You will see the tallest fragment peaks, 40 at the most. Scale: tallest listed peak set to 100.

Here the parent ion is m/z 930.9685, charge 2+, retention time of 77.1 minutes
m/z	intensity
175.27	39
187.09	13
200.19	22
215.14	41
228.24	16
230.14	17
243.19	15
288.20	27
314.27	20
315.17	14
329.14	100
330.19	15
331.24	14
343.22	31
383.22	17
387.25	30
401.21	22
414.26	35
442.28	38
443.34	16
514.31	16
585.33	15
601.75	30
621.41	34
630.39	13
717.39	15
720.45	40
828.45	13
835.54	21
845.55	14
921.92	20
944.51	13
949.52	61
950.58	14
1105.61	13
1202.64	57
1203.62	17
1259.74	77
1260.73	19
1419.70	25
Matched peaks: 175.27 y1+ | 187.09 a2+ | 215.14 b2+ | 288.20 y2+ | 329.14 b3+ | 387.25 y3+ | 414.26 a4+ | 442.28 b4+ | 443.34 b4+ iso1 | 585.33 b5-NH3+ | 601.75 y11++ | 621.41 y5+ | 630.39 y12++ | 720.45 y6+ | 835.54 y7+ | 921.92 precursor-H2O++ | 949.52 y8+ | 950.58 y8+ iso1 | 1105.61 y10+ | 1202.64 y11+ | 1203.62 y11+ iso1 | 1259.74 y12+ | 1260.73 y12+ iso1 | 1419.70 y13+
Candidates, best first: {"VDNLC(+57.02)GPGVNDVSFVLR": 0.99}
Formula: C80H129N23O26S
Calculated monoisotopic mass: 1859.9200 Da
Precursor mass error: +1.3 ppm
Share of listed intensity explained: 74%
Backbone bonds with an ion: 13 of 16
Measured neutral mass: 1859.922 Da

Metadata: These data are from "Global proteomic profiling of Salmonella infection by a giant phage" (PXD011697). Recorded for this sample: organism: Salmonella enterica serovar Typhimurium; material: cells; medium: M9CA medium with glucose. The digestion used trypsin. MS/MS acquired on Orbitrap Fusion Lumos. The fragment scans are low resolution (about ±0.5 m/z).